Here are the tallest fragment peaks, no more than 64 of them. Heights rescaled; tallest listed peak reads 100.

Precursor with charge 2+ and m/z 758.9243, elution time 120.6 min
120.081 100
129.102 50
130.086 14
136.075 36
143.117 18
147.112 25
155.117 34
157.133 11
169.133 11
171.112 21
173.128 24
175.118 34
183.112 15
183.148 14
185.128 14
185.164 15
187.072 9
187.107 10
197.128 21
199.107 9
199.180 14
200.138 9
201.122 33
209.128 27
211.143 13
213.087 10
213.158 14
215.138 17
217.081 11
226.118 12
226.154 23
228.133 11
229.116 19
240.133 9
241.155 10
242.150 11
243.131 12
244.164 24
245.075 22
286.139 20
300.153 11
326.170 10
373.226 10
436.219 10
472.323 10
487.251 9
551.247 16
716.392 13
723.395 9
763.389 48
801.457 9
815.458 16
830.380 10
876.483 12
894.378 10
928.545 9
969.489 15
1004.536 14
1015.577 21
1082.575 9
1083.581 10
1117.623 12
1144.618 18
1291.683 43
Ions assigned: 175.118 y1 +R, 472.323 y4 +LIA, 716.392 y6 +ED, 815.458 y7 +V, 928.545 y8 +L, 1015.577 y9 +S, 1144.618 y10 +E, 1291.683 y11 +F, 226.154 b2 +[+26.0157]-AK, 373.226 b3 +F, 209.128 b2-NH3, 120.081 imm. F
Ranking:
- [+26.0157]-AKFESLVEDLIAR (confidence 0.70)
Precursor neutral mass: 1515.834 Da

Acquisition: Cleavage enzyme: trypsin. Mass spectrometer: Q Exactive Plus. Fragmentation method: HCD.